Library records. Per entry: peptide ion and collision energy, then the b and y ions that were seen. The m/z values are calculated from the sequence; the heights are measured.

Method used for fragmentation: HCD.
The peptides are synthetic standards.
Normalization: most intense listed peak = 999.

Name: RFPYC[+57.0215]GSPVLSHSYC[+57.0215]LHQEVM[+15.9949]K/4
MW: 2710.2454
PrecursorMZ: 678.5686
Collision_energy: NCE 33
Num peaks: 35
147.113 422 y1
201.118 125 b3^2
294.148 227 y2
304.177 292 b2
434.692 150 b7^2
483.219 158 b8^2
483.220 158 y11^3
512.231 138 y12^3
522.259 156 y4
564.293 670 b4
615.299 308 y15^3
632.811 86 b11^2
642.299 97 b16^3
650.318 225 y5
655.797 229 y10^2
701.340 91 b12^2
724.324 371 b5
724.326 371 y11^2
767.842 501 y12^2
773.686 210 b19^3
781.345 619 b6
787.377 185 y6
824.385 358 y13^2
826.388 109 b14^2
852.389 87 y21^3
868.377 999 b7
873.919 84 y14^2
922.445 470 y15^2
962.945 93 b16^2
994.472 106 y17^2
1031.475 89 b17^2
1060.491 144 y8
1064.498 382 b9
1264.614 127 b11
1310.587 130 y10

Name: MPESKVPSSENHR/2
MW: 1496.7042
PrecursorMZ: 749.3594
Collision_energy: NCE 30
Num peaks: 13
175.119 40 y1
358.143 127 b3
426.221 35 y3
445.175 32 b4
570.791 85 y10^2
573.270 195 b5
672.339 378 b6
683.839 108 y12^2
826.380 999 y7
925.449 250 y8
1053.544 47 y9
1140.576 98 y10
1269.618 41 y11

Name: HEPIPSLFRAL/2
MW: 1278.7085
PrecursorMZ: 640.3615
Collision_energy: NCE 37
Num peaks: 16
132.102 2 y1
203.139 3 y2
267.109 598 b2
359.240 10 y3
364.162 6 b3
402.242 31 y7^2
477.246 21 b4
506.309 18 y4
507.311 4 y9^2
619.393 17 y5
706.425 35 y6
774.414 3 b7
803.477 310 y7
916.561 29 y8
1013.614 999 y9
1142.657 67 y10

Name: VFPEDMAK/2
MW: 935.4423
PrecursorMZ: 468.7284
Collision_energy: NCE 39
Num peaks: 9
147.113 999 y1
218.150 472 y2
247.144 186 b2
345.660 397 y6^2
349.190 586 y3
464.217 605 y4
593.260 526 y5
690.313 977 y6
837.381 32 y7

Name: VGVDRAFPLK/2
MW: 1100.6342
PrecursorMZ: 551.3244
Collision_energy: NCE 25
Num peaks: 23
147.113 671 y1
157.097 36 b2
256.166 18 b3
260.197 46 y2
357.250 624 y3
366.232 63 y6^2
371.193 94 b4
373.203 102 b7^2
421.730 362 b8^2
473.279 78 y8^2
478.272 80 b9^2
501.790 223 y9^2
504.318 54 y4
527.294 25 b5
575.355 25 y5
598.331 60 b6
731.456 132 y6
745.399 999 b7
842.452 32 b8
846.483 57 y7
945.552 26 y8
955.536 909 b9
1002.573 80 y9